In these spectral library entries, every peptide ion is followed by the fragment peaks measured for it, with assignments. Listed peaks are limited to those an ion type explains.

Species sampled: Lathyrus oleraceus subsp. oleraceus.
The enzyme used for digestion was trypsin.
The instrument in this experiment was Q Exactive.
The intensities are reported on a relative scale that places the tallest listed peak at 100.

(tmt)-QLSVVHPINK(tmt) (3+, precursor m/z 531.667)
<peaks>
mz: 110.072 | y: 89 | annotation: H immonium
mz: 183.149 | y: 36 | annotation: PI-CO internal
mz: 211.144 | y: 8 | annotation: PI internal
mz: 230.170 | y: 57 | annotation: tag ion
mz: 235.119 | y: 5 | annotation: HP internal
mz: 330.234 | y: 8 | annotation: a1
mz: 336.200 | y: 2 | annotation: VVH internal
mz: 358.228 | y: 32 | annotation: b1
mz: 376.275 | y: 20 | annotation: y1
mz: 443.318 | y: 4 | annotation: a2
mz: 471.313 | y: 29 | annotation: b2
mz: 473.292 | y: 8 | annotation: y2-NH3
mz: 490.319 | y: 74 | annotation: y2
mz: 540.335 | y: 24 | annotation: b3-H2O
mz: 558.344 | y: 100 | annotation: b3
mz: 586.378 | y: 2 | annotation: y3-NH3
mz: 603.403 | y: 35 | annotation: y3
mz: 629.418 | y: 26 | annotation: a4
mz: 639.403 | y: 32 | annotation: b4-H2O
mz: 657.413 | y: 77 | annotation: b4
mz: 683.432 | y: 2 | annotation: y4-NH3
mz: 700.455 | y: 55 | annotation: y4
mz: 728.488 | y: 8 | annotation: a5
mz: 756.481 | y: 51 | annotation: b5
mz: 865.543 | y: 3 | annotation: a6
mz: 893.540 | y: 2 | annotation: b6
</peaks>
Assignment confidence: high